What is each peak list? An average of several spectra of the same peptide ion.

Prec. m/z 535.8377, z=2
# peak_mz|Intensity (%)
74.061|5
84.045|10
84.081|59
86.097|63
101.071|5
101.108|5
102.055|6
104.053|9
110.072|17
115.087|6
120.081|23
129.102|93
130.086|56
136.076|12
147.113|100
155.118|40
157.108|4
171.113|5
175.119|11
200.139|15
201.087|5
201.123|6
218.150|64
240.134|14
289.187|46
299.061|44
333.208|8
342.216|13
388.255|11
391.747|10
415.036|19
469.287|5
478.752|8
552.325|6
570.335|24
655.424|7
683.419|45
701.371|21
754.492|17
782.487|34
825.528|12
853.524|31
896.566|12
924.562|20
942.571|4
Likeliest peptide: RALQTLVAAK
Assignment confidence: confident, 99%
PTMs: none
Elemental formula: C47H87N15O13
Matched intensity: 77%
Bonds covered: 6 of 9
Source protein: Acetolactate synthase isozyme 3 large subunit (ilvI, P00893)
Residues: 198-207
Peak identities:
y1: 147.113
y2: 218.150
y3: 289.187
y4: 388.255
b4: 469.287
b5: 570.335
b6: 683.419
b6^2: 342.216
b7: 782.487
b7^2: 391.747
b8: 853.524
b9: 924.562
y1-H2O: 129.102
y1-NH3: 130.086
y2-H2O: 200.139
y2-NH3: 201.123
b5-H2O: 552.325
b6-H2O^2: 333.208
a6: 655.424
a7: 754.492
a8: 825.528
a9: 896.566
internal-VA: 171.113
imm(T): 74.061
imm(Q-NH3): 84.045
imm(K-NH3): 84.081
imm(L/I): 86.097
imm(Q): 101.071
imm(K): 101.108

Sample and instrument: The sample was obtained from Escherichia coli. Fragment ions were generated by HCD.